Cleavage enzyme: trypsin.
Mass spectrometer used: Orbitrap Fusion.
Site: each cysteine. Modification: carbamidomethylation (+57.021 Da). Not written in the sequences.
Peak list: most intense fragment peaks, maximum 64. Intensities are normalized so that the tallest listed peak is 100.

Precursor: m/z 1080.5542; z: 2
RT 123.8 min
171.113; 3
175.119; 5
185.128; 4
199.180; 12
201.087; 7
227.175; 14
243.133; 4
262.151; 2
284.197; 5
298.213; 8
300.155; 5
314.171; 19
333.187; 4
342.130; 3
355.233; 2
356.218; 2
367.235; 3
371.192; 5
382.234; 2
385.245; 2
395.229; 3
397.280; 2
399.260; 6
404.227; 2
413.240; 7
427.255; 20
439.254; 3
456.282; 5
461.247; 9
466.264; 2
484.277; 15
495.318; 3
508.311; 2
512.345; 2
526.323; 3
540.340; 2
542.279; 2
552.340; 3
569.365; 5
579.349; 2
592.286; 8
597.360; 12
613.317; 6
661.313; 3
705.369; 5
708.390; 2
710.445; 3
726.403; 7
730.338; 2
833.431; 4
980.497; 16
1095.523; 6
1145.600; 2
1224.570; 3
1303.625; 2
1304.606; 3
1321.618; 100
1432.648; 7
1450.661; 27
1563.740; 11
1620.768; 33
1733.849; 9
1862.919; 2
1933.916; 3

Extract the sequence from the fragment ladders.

Taking the precursor at m/z 1080.5542 with its charge of 2+, we get a neutral mass of 2159.094 Da.

y ions in order from the C-terminus, measured from water plus a proton (19.018):
y1 175.119: +156.101 = R
y2 262.151: +87.032 = S
y3 333.187: +71.036 = A
y4 404.227: +71.040 = A
y5 461.247: +57.020 = G
y6 592.286: +131.039 = M
y7 705.369: +113.083 = L/I
y8 833.431: +128.062 = Q
y9 980.497: +147.066 = F
y10 1095.523: +115.026 = D
y11 1224.570: +129.047 = E
y12 1321.618: +97.048 = P
y13 1450.661: +129.043 = E
y14 1563.740: +113.079 = L/I
y15 1620.768: +57.028 = G
y16 1733.849: +113.081 = L/I
y18 1933.916: +200.067 = possibly A + E (order not shown)
Difference between MH+ and the last y ion: 226.19 = a mass that would fit L/I + L/I

b series, reading in from the N-terminus, initial value a proton (1.007):
b2 227.175: +226.168 = a mass that would fit L/I + L/I
b3 298.213: +71.038 = A
b4 427.255: +129.042 = E
b5 540.340: +113.085 = L/I
b6 597.360: +57.020 = G
b7 710.445: +113.085 = L/I

So far the sequence reads {226.168}AELGLEPEDFQLMGAASR, with masses in place of the unread parts. L is written for L/I.

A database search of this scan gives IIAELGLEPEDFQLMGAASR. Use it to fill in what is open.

226.168 Da is II, whose residues add up to 226.168.
Total: 2159.093 Da calculated, 2159.094 Da from the precursor.

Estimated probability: 0.99
Annotated peaks:
171.113,internal-LG
175.119,y1
185.128,internal-IA
199.180,a2
201.087,internal-AE
227.175,b2
243.133,internal-EL
262.151,y2
284.197,internal-LGL
298.213,b3
300.155,internal-ELG
314.171,internal-IAE
333.187,y3
342.130,internal-PED
371.192,internal-AELG
399.260,a4
404.227,y4
413.240,internal-ELGL
427.255,b4
461.247,y5
512.345,a5
540.340,b5
569.365,a6
579.349,b6-H2O
592.286,y6
597.360,b6
661.313,y12 2+
705.369,y7
710.445,b7
730.338,internal-PEDFQL
833.431,y8
980.497,y9
1095.523,y10
1224.570,y11
1321.618,y12
1432.648,y13-H2O
1450.661,y13
1563.740,y14
1620.768,y15
1733.849,y16
1933.916,y18